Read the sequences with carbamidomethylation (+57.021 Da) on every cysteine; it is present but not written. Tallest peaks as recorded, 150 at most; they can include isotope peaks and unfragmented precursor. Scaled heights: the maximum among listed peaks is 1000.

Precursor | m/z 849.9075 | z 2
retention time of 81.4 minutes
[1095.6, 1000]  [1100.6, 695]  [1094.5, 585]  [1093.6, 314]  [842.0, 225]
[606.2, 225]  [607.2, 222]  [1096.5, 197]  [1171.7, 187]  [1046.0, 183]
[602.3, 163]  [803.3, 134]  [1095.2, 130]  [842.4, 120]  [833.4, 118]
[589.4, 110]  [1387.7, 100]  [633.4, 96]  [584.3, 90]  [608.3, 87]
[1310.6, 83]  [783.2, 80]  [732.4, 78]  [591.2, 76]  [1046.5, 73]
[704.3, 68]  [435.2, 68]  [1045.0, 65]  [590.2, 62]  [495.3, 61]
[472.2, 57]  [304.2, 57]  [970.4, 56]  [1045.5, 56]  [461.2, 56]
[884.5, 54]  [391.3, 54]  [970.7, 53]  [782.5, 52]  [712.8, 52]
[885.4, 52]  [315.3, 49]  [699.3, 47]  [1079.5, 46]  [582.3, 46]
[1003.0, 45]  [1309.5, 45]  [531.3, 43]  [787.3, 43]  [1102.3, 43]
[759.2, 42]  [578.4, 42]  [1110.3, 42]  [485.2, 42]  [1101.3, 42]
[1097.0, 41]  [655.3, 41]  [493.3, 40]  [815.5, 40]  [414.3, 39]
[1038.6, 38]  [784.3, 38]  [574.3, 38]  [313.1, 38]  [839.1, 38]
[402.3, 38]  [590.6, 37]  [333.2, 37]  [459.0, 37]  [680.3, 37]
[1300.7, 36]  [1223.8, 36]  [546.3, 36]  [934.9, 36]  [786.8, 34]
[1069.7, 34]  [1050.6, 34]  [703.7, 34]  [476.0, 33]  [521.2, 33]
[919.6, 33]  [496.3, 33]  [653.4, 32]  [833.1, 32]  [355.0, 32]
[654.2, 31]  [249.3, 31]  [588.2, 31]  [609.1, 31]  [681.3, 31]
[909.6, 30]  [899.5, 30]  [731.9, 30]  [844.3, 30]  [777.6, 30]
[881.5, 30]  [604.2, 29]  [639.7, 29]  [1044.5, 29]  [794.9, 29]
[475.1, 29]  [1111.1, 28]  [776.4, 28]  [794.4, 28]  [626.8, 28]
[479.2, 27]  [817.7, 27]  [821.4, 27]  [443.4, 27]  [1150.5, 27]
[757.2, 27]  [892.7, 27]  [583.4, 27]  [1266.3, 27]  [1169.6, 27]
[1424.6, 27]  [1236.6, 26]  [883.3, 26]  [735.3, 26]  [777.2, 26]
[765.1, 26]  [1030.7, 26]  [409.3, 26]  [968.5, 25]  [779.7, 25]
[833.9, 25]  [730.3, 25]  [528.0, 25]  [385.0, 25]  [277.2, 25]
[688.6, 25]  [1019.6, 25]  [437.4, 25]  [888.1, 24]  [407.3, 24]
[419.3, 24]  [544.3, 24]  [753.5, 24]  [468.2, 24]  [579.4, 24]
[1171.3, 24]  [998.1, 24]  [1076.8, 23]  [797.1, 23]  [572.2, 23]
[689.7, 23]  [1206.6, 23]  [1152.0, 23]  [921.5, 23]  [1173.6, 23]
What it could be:
* IYNSQPLTEAFGCAK, probability 99%
PTMs: only the fixed ones; Share of listed intensity explained: 20%; Bond coverage: 7 of 14; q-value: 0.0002; Protein: Uncharacterized protein (AB1Y20_002799, A0AB34JA02)
Annotation: 277.2 (b2), 391.3 (b3), 435.2 (y4), 461.2 (b4-NH3), 582.3 (y5), 588.2 (b5-H2O), 589.4 (b5-NH3), 602.3 (y11-H2O^2+), 606.2 (b5), 653.4 (y6), 883.3 (y8), 1046.5 (b9), 1093.6 (y10), 1100.6 (b10-NH3)

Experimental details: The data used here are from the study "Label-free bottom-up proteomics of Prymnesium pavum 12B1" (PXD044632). Sample: Prymnesium parvum. Recorded for this sample: strain: 12B1; material: lyophilized cell pellet; extract: tryptic peptides (urea/SDS lysate). The proteins had been digested by trypsin. Instrument: Orbitrap Fusion, CID. Fragment m/z values are accurate only to about 0.5.